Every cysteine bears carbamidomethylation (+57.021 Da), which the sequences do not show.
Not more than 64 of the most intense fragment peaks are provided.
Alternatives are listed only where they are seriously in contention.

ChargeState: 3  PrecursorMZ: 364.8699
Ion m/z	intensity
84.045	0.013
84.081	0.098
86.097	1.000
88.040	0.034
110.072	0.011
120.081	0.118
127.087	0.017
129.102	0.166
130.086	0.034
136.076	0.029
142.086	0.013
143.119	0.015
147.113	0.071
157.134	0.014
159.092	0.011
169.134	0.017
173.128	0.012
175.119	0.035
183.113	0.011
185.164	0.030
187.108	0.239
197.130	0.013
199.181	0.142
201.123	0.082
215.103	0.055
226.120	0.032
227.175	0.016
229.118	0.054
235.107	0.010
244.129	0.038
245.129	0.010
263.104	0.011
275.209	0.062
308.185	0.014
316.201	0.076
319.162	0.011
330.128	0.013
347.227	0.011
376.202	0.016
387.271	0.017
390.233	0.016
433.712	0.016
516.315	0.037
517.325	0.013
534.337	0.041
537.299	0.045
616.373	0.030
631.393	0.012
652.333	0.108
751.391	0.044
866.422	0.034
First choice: LLDVDFDKK (prob. 99%)
Modifications: none | Elemental formula: C50H81N11O16 | Calculated monoisotopic mass: 1091.5863 Da | Matched intensity: 82% | Backbone bonds with an ion: 7 of 8 | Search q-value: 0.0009 | Measured neutral mass: 1091.588 Da
Assigned peaks:
147.113 y1
275.209 y2
390.233 y3
537.299 y4
652.333 y5
751.391 y6
376.202 y6 2+
866.422 y7
433.712 y7 2+
227.175 b2
129.102 y1-H2O
130.086 y1-NH3
187.108 y3-NH3 2+
199.181 a2
201.123 LD-CO internal
215.103 DV internal
229.118 LD internal
235.107 DF-CO internal
244.129 DK internal
263.104 DF internal
330.128 DVD internal
84.081 Imm-K-NH3
86.097 Imm-L/I
88.040 Imm-D
120.081 Imm-F

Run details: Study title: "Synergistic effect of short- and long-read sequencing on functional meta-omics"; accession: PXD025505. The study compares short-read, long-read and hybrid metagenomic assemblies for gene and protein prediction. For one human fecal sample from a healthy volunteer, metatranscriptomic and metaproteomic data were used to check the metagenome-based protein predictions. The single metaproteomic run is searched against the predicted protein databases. Sample conditions: organism: human gut metagenome; material: feces; clinical group: healthy; extract: protein fraction from sequential DNA/RNA/protein extraction, in-gel tryptic digest. Digest: trypsin. MS/MS acquired on Q Exactive HF.